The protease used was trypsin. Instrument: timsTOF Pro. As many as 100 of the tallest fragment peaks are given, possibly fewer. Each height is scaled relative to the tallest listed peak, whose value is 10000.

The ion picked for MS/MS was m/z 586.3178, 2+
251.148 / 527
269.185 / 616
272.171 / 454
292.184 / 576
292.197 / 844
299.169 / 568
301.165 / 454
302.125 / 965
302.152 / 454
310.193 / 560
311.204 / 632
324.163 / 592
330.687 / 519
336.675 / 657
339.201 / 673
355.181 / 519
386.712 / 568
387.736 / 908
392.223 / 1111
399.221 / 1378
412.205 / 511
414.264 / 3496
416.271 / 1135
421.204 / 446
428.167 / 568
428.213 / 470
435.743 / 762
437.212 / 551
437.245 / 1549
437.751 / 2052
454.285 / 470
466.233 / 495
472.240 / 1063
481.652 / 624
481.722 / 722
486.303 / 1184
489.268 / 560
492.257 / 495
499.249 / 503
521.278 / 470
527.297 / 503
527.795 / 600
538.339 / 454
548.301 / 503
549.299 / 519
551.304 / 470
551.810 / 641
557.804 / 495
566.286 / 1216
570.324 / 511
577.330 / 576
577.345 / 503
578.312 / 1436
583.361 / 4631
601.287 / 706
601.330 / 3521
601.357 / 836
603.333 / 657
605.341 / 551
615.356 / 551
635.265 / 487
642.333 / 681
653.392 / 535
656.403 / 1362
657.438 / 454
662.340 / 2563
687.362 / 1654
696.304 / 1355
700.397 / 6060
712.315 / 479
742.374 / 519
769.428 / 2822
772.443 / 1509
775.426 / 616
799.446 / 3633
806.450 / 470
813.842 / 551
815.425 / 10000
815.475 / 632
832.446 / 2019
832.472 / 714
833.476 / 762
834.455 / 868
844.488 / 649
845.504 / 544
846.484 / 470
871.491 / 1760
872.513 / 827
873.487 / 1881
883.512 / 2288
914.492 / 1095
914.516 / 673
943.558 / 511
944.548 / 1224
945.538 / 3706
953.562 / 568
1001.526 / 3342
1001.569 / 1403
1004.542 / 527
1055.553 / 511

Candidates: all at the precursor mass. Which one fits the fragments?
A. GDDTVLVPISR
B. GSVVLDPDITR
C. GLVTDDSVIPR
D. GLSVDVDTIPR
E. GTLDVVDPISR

The answer is GLSVDVDTIPR, option D.

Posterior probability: 0.99
Explained peaks:
272.171 → y2
301.165 → y5 2+
339.201 → b4-H2O
472.240 → b5
486.303 → y4
492.257 → y9-H2O 2+
549.299 → y10-NH3 2+
557.804 → y10 2+
601.330 → y5
700.397 → y6
815.425 → y7
914.492 → y8
1001.526 → y9